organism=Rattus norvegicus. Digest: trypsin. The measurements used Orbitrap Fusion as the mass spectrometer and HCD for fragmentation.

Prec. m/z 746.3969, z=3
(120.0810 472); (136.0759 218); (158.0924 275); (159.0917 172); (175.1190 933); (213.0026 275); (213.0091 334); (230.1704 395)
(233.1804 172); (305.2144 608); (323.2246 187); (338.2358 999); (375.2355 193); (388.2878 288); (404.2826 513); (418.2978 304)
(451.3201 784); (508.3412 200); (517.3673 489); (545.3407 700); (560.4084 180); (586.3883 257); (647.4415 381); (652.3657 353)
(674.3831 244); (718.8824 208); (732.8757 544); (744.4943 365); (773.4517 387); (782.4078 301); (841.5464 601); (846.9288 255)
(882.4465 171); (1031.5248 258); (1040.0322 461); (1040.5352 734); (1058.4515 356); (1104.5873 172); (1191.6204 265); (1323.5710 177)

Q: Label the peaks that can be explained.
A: 175.1190 is y1 +R, 375.2355 is y3 +LS, 545.3407 is y5 +AV, 674.3831 is y6 +E, 773.4517 is y7 +V, 1104.5873 is y10 +TTE, 1191.6204 is y11 +S, 732.8757 is b10++, 782.4078 is b11++ +V, 846.9288 is b12++ +E, 882.4465 is b13++ +A, 158.0924 is y1-NH3, 159.0917 is immonium W, 305.2144 is whole tag

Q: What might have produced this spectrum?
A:
1) [+304.2071]-WRGENVSTTEVEAVLSR	near certain

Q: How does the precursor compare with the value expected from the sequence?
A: Expected m/z 746.3997; deviation -3.7 ppm.